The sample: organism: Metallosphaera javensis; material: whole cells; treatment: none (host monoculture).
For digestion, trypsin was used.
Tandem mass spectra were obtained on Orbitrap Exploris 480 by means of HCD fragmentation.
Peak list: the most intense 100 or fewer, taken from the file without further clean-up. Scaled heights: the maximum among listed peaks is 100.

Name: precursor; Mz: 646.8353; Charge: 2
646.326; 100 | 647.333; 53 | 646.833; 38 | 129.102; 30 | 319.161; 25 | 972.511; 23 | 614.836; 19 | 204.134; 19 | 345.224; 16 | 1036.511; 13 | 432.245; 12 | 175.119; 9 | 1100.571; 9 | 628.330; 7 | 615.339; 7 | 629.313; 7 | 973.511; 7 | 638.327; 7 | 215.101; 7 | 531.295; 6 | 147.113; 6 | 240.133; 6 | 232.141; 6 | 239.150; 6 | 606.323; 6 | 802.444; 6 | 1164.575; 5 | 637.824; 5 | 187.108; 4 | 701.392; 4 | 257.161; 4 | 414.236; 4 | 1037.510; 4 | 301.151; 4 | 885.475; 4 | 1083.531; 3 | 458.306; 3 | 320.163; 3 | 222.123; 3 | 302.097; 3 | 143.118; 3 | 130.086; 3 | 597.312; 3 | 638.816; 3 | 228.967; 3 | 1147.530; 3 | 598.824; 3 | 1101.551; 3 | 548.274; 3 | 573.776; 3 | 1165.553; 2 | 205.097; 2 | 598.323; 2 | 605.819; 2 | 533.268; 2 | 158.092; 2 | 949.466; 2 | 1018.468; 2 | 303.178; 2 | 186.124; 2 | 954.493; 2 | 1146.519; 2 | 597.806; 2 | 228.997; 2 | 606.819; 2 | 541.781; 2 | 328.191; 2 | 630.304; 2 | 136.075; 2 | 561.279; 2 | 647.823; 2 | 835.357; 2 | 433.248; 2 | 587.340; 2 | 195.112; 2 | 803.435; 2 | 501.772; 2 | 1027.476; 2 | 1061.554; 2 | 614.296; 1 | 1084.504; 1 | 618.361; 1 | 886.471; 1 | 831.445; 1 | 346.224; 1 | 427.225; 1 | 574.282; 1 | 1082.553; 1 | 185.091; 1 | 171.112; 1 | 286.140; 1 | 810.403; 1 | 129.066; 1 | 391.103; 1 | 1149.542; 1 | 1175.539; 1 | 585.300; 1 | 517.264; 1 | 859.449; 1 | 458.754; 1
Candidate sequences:
1. KQSM[Oxidation]TNELLGR (0.99)
Monoisotopic mass: 1291.6554 Da
Error: +0.5 ppm
Bond coverage: 10 of 10
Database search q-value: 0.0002
Precursor neutral mass: 1291.656 Da
Residues whose order the peaks leave open: none
Peak assignments: y1 (175.12), y2 (232.14), y3 (345.22), y4 (458.31), y5 (587.34), y6 (701.39), y7 (802.44), y8 (949.47), y9 (1036.51), y10 (1164.58), b2 (257.16), b7 (835.36), y1-NH3 (158.09), y8-CH4SO (885.48), y9-CH4SO (972.51), y10-CH4SO (1100.57), y10-NH3 (1147.53), y10-H2O^2 (573.78), b2-H2O (239.15), b2-NH3 (240.13), parent-CH4SO^2 (614.84), parent-H2O^2 (637.82), parent-NH3^2 (638.33), parent^2 (646.83), y10-H2O^2+i (574.28), parent-CH4SO^2+i (615.34), parent^2+i (647.33), y8-CH4SO+i (886.47), y9-CH4SO+i (973.51), y9+i (1037.51)